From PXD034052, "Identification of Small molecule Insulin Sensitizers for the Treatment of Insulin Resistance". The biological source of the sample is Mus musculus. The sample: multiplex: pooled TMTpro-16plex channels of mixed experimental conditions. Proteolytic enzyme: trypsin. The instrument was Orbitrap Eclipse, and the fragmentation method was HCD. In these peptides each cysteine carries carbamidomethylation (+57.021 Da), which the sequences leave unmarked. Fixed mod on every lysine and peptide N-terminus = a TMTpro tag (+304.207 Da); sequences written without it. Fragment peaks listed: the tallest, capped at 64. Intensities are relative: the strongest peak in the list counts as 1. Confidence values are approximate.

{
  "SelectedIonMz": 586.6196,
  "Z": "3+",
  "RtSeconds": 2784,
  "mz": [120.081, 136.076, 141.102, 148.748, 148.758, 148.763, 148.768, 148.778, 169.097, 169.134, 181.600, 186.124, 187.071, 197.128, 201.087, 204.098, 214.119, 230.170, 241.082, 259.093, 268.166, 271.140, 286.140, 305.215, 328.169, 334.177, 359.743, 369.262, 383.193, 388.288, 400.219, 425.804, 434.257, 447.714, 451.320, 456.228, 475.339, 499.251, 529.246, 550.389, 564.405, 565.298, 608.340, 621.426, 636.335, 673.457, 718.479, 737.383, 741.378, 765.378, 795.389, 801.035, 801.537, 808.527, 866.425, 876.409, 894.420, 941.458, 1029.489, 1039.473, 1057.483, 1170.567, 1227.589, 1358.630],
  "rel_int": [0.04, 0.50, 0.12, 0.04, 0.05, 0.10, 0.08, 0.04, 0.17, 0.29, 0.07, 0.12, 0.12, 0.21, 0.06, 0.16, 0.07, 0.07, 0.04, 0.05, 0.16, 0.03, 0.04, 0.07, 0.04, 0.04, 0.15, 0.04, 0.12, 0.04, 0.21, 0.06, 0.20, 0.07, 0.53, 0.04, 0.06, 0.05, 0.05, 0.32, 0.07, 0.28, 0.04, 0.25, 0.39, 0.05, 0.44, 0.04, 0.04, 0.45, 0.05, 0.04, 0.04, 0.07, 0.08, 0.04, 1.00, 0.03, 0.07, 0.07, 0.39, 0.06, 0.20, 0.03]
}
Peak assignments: [(136.076, "immonium Y"), (169.134, "int. PV-CO"), (187.071, "y2-NH3"), (197.128, "int. PV"), (201.087, "int. AE"), (204.098, "y2"), (241.082, "int. EE-H2O"), (259.093, "int. EE"), (268.166, "int. PVA"), (286.140, "y3-NH3"), (305.215, "whole tag"), (328.169, "int. MPV"), (334.177, "int. YLG"), (383.193, "y4-NH3"), (400.219, "y4"), (434.257, "b1"), (565.298, "b2"), (608.340, "a3"), (636.335, "b3"), (737.383, "a4"), (765.378, "b4"), (866.425, "a5"), (876.409, "b5-H2O"), (894.420, "b5"), (1029.489, "a6"), (1039.473, "b6-H2O"), (1057.483, "b6"), (1170.567, "b7"), (1227.589, "b8"), (1358.630, "b9")]
Matches:
1) EMAEEYLGMPVAN, 99%
Modifications: only the fixed ones | Monoisotopic mass: 1756.8336 Da | Precursor error: +1.9 ppm | Bonds covered: 10 of 12 | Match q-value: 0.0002 | Species: Mus musculus | Observed mass: 1756.837 Da | Cleavage: one end was not made by the enzyme | Order not shown by the fragments: P10-V11, A12-N13